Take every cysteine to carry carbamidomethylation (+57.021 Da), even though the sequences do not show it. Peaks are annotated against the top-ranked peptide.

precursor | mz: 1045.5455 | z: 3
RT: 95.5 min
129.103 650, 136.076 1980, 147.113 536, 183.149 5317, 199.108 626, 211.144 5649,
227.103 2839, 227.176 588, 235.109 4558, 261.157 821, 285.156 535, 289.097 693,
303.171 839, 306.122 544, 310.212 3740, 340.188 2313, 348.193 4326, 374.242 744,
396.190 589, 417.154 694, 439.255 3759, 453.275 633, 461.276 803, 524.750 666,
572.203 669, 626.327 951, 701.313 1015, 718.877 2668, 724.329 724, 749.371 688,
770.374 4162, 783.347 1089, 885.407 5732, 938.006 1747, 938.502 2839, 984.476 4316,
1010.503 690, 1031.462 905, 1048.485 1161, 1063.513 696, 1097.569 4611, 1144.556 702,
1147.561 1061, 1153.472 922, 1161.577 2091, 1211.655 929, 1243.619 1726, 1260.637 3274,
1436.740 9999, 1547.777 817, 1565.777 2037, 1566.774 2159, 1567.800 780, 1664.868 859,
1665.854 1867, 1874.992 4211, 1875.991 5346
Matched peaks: y1 +K = 147.113, y2 +N = 261.157, y3 +I = 374.242, y5 +HD = 626.327, y7 +GS = 770.374, y8 +D = 885.407, y9 +V = 984.476, y10 +L = 1097.569, y13 +PEI = 1436.740, y13^2 = 718.877, y14 +E = 1565.777, y15 +V = 1664.868, y17 +PI = 1874.992, y17^2 = 938.006, b2 +YA = 235.109, b3 +I = 348.193, b4 +I = 461.276, b6 +CQ = 749.371, b9 +QNG = 1048.485, b10 +L = 1161.577, b11 +V = 1260.637, y1-H2O = 129.103, y14-H2O = 1547.777, b9-NH3 = 1031.462, b10-NH3 = 1144.556, b11-NH3 = 1243.619, internal-PI-CO = 183.149, internal-EP-CO = 199.108, internal-PI = 211.144, internal-EP = 227.103, internal-II = 227.176, internal-NGL = 285.156, internal-CQ = 289.097, internal-LVP = 310.212, internal-PEI = 340.188, internal-CQQ = 417.154, internal-PIVE = 439.255, internal-PEIL = 453.275, Imm-Y = 136.076, y17^2 iso1 = 938.502, y14 iso1 = 1566.774, y17 iso1 = 1875.991
Top candidate: YAIICQQNGLVPIVEPEILVDGSHDINK (0.99)
Modified residues: only the fixed ones; Calculated monoisotopic mass: 3133.6118 Da; Precursor error: +0.9 ppm; Bond coverage: 18 of 27; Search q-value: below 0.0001; Source protein: Fructose-bisphosphate aldolase (A0A3Q7ILY0); Position in protein: 167-194; Precursor neutral mass: 3133.615 Da; Residues whose order the peaks leave open: Y1-A2, C5-Q6, Q7-G9, P12-I13, P16-I18, G22-S23, H24-D25

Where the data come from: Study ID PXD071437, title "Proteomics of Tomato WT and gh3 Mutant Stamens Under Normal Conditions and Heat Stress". In terms of species, the sample is from Solanum lycopersicum. Sample conditions: strain: Micro-Tom; material: stamens from 10 mm floral buds. Protease: trypsin. Instrument for these spectra: Q Exactive.